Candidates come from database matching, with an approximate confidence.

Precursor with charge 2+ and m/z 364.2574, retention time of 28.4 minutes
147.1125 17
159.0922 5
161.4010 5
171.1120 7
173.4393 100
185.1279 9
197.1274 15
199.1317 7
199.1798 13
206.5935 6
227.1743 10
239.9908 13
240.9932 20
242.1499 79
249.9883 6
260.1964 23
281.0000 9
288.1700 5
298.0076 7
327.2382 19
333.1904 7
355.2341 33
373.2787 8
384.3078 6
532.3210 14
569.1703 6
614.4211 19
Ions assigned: y1 +K (147.1125) | y2 +I (260.1964) | y3 +L (373.2787) | y6 +GAL (614.4211) | b2 +IG (171.1120) | b3 +A (242.1499) | b4 +L (355.2341) | a4 (327.2382)
Peptide: IGALLIK
Confidence: very strong, 98%
Runners-up: n/a
Chemical formula: C35H66N8O8; Theoretical neutral mass: 726.5004 Da; Mass error: -0.2 ppm; Matched intensity: 44%; Backbone bonds with an ion: 6 of 6; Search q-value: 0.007; From protein: Phosphate acyltransferase (plsX, Q18B41); Position in protein: 259-265; Residues the ladder does not order: none

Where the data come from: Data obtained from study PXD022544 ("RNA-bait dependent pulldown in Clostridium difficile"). Species of origin: Clostridioides difficile 630. Sample conditions: strain: 630; material: cell lysate; extract: RNA-bait pull-down eluate (streptavidin beads). Peptides were generated by digestion with trypsin. The instrument was Orbitrap Fusion, and the fragmentation method was HCD.